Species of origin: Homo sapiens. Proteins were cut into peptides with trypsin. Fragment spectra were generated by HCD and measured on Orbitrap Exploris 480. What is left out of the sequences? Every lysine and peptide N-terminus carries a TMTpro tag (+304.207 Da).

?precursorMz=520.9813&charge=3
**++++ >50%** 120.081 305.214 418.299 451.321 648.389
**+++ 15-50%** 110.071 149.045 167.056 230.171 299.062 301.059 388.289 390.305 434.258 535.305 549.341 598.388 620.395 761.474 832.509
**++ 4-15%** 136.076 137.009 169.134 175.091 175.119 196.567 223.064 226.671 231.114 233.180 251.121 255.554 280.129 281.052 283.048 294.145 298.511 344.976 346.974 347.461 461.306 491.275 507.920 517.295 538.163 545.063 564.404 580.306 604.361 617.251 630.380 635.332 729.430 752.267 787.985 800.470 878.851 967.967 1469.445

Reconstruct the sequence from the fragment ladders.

In neutral form, the 3+ precursor at m/z 520.9813 has a mass of 1559.922 Da.

In the y series, reading runs from the C-terminus and begins at water plus a proton (19.018):
y1 451.321: +432.303 = K(+304.21)
y2 598.388: +147.067 = F
y3 729.430: +131.042 = M
y4 800.470: +71.040 = A
Whole peptide (MH+) minus the last y ion: 760.46 = a gap (residues unknown)

Stepping through the b ions from the N-terminus, beginning from a proton (1.007):
b1 434.258: +433.251 = E with the terminal +304.21
b2 535.305: +101.047 = T
b3 648.389: +113.084 = L/I
b4 761.474: +113.085 = L/I
b5 832.509: +71.035 = A
Gap from the last b ion to MH+ - H2O: 710.41 = a gap (residues unknown)

It matches ETLLAMFK, which is 1559.924 Da by calculation. These steps cannot tell L from I.

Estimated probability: 99%
Marked peaks: y1 451.321, y2 598.388, y3 729.430, y4 800.470, b1 434.258, b2 535.305, b3 648.389, b4 761.474, b5 832.509, b2-H2O 517.295, b3-H2O 630.380, a3 620.395, imm(F) 120.081, whole tag 305.214